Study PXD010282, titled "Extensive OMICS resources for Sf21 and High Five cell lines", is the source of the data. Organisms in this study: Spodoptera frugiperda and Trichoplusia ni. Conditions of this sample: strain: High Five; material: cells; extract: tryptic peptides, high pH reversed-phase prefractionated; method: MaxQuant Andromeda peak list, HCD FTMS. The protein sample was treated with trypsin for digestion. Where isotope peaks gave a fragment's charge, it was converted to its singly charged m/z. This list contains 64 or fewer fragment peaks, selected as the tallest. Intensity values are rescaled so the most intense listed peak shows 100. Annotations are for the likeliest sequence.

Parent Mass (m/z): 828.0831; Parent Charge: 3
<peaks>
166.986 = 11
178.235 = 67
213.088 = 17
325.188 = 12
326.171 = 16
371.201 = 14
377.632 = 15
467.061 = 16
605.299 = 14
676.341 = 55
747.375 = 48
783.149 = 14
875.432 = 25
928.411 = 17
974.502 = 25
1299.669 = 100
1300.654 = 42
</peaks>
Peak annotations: PD internal = 213.09 | PDI internal = 326.17 | y6 = 605.30 | y7 = 676.34 | y8 = 747.38 | y9 = 875.43 | b10 = 928.41 | y10 = 974.50 | y13 = 1299.67
Shortlist:
1. LAADC(cam)SAPAAALAPDIVQAAQSSAGR [strong, 90%]
Mods: carbamidomethylation on C5
Elemental formula: C103H172N32O37S
Calculated mass: 2481.2282 Da
Error: -0.3 ppm
Bonds covered: 7 of 25
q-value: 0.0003
Order not shown by the fragments: L1-A10, A11-A13, P14-I16, Q21-R26